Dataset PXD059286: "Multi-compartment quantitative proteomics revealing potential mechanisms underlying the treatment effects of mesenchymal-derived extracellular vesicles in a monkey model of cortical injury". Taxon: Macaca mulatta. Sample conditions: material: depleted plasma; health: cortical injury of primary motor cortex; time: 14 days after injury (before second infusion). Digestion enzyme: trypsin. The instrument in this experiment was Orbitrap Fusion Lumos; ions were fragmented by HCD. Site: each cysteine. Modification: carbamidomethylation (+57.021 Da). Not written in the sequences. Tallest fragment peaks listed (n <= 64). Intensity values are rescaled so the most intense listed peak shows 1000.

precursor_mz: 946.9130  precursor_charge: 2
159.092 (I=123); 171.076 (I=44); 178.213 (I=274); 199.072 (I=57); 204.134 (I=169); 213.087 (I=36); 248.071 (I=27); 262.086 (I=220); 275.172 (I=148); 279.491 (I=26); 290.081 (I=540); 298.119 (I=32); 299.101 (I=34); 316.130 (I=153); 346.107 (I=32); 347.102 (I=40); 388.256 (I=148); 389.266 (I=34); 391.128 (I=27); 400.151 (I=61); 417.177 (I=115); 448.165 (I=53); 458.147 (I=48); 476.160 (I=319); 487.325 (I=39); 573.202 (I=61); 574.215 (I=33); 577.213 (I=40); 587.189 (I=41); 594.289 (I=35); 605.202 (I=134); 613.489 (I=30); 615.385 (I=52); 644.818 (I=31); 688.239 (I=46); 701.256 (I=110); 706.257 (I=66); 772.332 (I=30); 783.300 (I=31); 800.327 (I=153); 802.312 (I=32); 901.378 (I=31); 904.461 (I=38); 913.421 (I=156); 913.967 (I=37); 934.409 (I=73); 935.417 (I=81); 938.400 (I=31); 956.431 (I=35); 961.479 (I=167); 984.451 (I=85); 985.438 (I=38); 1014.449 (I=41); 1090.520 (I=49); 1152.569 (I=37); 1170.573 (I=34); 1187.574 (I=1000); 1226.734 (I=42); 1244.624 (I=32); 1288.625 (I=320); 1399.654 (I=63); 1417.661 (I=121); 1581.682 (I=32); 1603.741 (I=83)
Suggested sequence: CEWETPEGCEQVLAGK, probability 0.99
Chemical formula: C79H121N21O29S2
Calculated monoisotopic mass: 1891.8080 Da
Intensity explained: 72%
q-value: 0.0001
Order taken from the database: C1-E2, C9-E10, G15-K16
Ion assignments:
204.134  y2
275.172  y3
388.256  y4
487.325  y5
615.385  y6
904.461  y8
961.479  y9
1090.520  y10
1187.574  y11
594.289  y11++
1288.625  y12
644.818  y12++
1417.661  y13
1603.741  y14
290.081  b2
476.160  b3
605.202  b4
706.257  b5
1399.654  y13-H2O
458.147  b3-H2O
587.189  b4-H2O
688.239  b5-H2O
262.086  a2
448.165  a3
938.400  parent-NH3++
298.119  internal EW-H2O
316.130  internal EW
347.102  internal EGC
417.177  internal WET
573.202  internal PEGCE
701.256  internal PEGCEQ
159.092  imm. W